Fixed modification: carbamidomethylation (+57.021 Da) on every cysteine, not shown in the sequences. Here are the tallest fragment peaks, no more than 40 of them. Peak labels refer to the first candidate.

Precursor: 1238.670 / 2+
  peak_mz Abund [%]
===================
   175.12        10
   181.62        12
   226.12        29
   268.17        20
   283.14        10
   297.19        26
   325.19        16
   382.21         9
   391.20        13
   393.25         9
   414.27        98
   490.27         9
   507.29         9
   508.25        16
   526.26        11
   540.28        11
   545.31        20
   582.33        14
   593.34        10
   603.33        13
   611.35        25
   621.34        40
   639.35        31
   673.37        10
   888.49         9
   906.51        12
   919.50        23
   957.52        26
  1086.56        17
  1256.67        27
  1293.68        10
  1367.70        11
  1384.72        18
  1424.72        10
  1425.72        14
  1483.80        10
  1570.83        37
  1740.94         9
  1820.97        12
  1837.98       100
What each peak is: y4 414.27; y5 +M 545.31; y6 +Q 673.37; y9 +GNL 957.52; y10 +E 1086.56; y12 +GL 1256.67; y13 +Q 1384.72; y14 +V 1483.80; y15 +S 1570.83; y17 +GI 1740.94; y18 +P 1837.98; y18^2 919.50; b3 +GPA 226.12; b4 +V 325.19; b5 +G 382.21; b7 +GS 526.26; b8 +L 639.35; b11 +PGI 906.51; y13-NH3 1367.70; y18-NH3 1820.97; b7-H2O 508.25; b8-H2O 621.34; b11-H2O 888.49; a4 297.19; a8 611.35; int(PAV) 268.17; int(PGISVQ) 582.33
Interpretation: GPAVGGSLPGISVQGLEGNLQMPGIK (prob. 99%)
Mods: none
Elemental formula: C108H182N30O34S
Intensity explained: 83%
Observed mass: 2475.325 Da
Stretches of unproven order: G1-A3, G6-S7, G10-I11, G15-L16, G18-L20, P23-K26

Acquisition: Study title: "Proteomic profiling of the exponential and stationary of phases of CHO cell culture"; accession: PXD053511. The biological material was derived from Cricetulus griseus. The sample: strain: CHO-K1GS (non-antibody producing); material: cell pellet; medium: CD FortiCHO with 4 mM L-glutamine; treatment: cycloheximide before harvest; dose: 100 µg/ml for 5 min; time: 96 h (exponential phase). The proteins were cleaved with trypsin. Instrument and fragmentation method: Orbitrap Eclipse, HCD.